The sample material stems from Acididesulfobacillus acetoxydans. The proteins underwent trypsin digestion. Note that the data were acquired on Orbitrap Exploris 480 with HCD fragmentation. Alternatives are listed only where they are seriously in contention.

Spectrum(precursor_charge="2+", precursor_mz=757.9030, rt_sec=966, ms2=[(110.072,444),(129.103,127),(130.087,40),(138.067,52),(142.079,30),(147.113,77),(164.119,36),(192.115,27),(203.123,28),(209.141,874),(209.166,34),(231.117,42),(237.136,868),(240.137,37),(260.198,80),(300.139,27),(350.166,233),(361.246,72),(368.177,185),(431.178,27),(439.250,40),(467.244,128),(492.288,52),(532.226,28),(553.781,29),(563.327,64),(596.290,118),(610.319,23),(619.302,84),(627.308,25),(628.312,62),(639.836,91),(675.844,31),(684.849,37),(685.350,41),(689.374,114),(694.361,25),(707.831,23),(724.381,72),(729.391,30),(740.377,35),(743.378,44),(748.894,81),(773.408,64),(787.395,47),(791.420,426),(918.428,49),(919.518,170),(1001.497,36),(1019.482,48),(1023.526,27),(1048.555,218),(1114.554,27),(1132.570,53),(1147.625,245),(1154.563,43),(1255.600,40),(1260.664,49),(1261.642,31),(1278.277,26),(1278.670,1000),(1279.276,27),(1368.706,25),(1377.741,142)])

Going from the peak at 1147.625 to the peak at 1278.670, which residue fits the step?
Subtraction gives 131.045, which matches the residue mass of methionine (M) (131.040).

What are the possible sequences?
HVMVEKPMAMTLK
Estimated probability: 99%

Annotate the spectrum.
147.113 = y1+ | 260.198 = y2+ | 361.246 = y3+ | 492.288 = y4+ | 563.327 = y5+ | 694.361 = y6+ | 791.420 = y7+ | 919.518 = y8+ | 1048.555 = y9+ | 1147.625 = y10+ | 1278.670 = y11+ | 639.836 = y11++ | 1377.741 = y12+ | 689.374 = y12++ | 237.136 = b2+ | 368.177 = b3+ | 467.244 = b4+ | 596.290 = b5+ | 724.381 = b6+ | 1023.526 = b9+ | 1154.563 = b10+ | 1255.600 = b11+ | 628.312 = b11++ | 1368.706 = b12+ | 684.849 = b12++ | 129.103 = y1-H2O+ | 130.087 = y1-NH3+ | 773.408 = y7-H2O+ | 1260.664 = y11-H2O+ | 1261.642 = y11-NH3+ | 350.166 = b3-H2O+ | 619.302 = b11-H2O++ | 675.844 = b12-H2O++ | 209.141 = a2+ | 439.250 = a4+ | 748.894 = parent-H2O++ | 203.123 = internal VM-CO | 231.117 = internal VM | 300.139 = internal PMA | 431.178 = internal PMAM | 532.226 = internal PMAMT | 110.072 = imm. H | 685.350 = b12++ isotope

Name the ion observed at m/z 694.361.
The peak at m/z 694.361 is the ion y6+, which here means the last 6 residues (MAMTLK), charge 1+.

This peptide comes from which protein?
Myo-inositol 2-dehydrogenase (DEACI_0262, A0A8S0XAA5), residues 96 to 108.

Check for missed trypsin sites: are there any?
No.

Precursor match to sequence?
Compared with the calculated m/z (757.8982), the error amounts to +6.3 ppm.